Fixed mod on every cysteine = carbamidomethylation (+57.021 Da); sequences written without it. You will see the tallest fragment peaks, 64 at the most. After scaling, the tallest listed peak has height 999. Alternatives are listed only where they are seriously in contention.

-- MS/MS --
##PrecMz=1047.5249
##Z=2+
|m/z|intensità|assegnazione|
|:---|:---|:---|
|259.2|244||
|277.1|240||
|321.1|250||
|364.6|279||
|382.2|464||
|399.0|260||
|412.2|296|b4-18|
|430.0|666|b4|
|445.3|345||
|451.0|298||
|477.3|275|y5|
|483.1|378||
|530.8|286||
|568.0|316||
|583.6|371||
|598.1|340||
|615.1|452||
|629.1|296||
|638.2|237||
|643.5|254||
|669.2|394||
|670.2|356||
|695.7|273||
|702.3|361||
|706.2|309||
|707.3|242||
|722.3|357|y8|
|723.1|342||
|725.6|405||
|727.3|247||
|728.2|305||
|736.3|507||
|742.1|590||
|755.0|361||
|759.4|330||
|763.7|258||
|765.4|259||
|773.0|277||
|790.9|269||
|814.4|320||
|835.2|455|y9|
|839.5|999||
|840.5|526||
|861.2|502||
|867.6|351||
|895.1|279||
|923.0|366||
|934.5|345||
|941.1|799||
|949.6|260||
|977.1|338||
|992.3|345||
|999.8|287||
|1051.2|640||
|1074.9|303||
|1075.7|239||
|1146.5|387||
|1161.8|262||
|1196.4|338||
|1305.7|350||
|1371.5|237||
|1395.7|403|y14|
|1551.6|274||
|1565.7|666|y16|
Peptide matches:
* DGKEVAVMSINDISASSTAAK, probability 0.90
Modifications: none
Monoisotopic mass: 2093.0310 Da
Matched intensity: 13%
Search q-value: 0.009
From protein: Uncharacterized protein (Tery_1810, Q114K7)
Protein positions: 87-107
Organism: Trichodesmium erythraeum
Neutral mass: 2093.035 Da
Order not fixed by the main ion series: D1-E4, A6-V7, M8-D12, S14-S16, S17-K21

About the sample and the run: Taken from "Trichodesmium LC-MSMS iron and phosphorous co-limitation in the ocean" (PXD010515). The sample was sourced from Trichodesmium erythraeum IMS101. Experimental condition: strain: IMS101. Proteins were cut into peptides with trypsin. The instrument was Orbitrap Fusion. Fragment masses are of low resolution, good to about 0.5 m/z.